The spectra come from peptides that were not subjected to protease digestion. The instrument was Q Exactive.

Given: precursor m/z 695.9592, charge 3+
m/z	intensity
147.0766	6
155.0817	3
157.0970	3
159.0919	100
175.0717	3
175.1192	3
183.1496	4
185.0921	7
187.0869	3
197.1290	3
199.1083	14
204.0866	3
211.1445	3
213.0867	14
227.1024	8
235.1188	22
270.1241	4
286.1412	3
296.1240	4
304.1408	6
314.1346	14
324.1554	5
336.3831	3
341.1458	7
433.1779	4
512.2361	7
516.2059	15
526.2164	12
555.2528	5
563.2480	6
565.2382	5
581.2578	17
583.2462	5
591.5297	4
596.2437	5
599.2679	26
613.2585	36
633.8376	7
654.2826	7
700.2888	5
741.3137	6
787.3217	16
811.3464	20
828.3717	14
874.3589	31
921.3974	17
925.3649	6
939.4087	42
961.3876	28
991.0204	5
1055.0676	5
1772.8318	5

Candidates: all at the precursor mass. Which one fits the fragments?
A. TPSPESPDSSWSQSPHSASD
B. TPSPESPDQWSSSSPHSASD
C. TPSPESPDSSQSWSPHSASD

Option B, TPSPESPDQWSSSSPHSASD.

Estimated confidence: near certain, 98%
Fragment annotation:
516.2059 → y5
613.2585 → y6
700.2888 → y7
787.3217 → y8
874.3589 → y9
961.3876 → y10
199.1083 → b2
286.1412 → b3
512.2361 → b5
599.2679 → b6
811.3464 → b8
939.4087 → b9
581.2578 → b6-H2O
921.3974 → b9-H2O
147.0766 → int SS-CO
157.0970 → int PS-CO
175.0717 → int SS
185.0921 → int PS
213.0867 → int PD
227.1024 → int PE
235.1188 → int PH
296.1240 → int SPE-H2O
314.1346 → int SPE
341.1458 → int PDQ
526.2164 → int PESPD
159.0919 → immonium W